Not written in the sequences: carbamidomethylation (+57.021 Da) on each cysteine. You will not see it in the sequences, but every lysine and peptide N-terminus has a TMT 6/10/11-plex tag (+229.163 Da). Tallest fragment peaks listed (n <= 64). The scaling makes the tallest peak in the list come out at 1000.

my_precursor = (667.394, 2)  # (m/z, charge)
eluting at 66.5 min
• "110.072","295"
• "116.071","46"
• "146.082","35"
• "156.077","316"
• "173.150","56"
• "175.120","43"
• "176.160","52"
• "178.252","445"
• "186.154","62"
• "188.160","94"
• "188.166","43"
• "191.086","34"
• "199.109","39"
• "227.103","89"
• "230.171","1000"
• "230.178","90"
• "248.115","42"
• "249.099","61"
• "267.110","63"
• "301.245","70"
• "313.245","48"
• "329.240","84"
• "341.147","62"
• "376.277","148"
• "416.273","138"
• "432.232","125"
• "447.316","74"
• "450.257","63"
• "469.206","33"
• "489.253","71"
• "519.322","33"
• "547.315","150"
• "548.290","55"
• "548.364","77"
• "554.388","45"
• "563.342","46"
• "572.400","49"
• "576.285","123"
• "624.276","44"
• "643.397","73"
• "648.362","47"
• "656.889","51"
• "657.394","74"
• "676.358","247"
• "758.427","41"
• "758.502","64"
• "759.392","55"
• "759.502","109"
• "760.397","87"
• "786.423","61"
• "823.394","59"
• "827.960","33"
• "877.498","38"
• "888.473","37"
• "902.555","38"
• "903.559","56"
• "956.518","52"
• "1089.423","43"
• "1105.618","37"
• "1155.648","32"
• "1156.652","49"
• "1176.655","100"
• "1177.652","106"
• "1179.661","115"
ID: SDGSPLTAK - 0.85
Calculated monoisotopic mass: 1332.7655 Da
Matched intensity: 31%
Protein: Extracellular solute-binding protein family 5 (Dhaf_3016, B8FZX8)
Location: 109-117
Peptide ends: one end was not made by the enzyme
Peak labels:
cleaved tag 230.171
y1 376.277
b2 432.232
y2 447.316
b3 489.253
a4 548.290
y3 548.364
b4 576.285
a6 758.427
y5 758.502
b6 786.423
y7 902.555

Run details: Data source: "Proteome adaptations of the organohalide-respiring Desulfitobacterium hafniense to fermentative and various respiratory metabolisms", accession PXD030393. Species sampled: Desulfitobacterium hafniense DCB-2. Cell pellets sonicated, SDS-solubilised, FASP digestion with Lys-C/trypsin, TMT10plex labelling, pooled, OFF-Gel fractionation into 12 fractions; nano RP C18 LC on Orbitrap Fusion Lumos, top-speed DDA with HCD. Sample details: strain: DCB-2; material: cells; extract: OFF-Gel peptide fraction; fraction: 06. enzyme=trypsin. Instrument and fragmentation method: Orbitrap Fusion Lumos, HCD.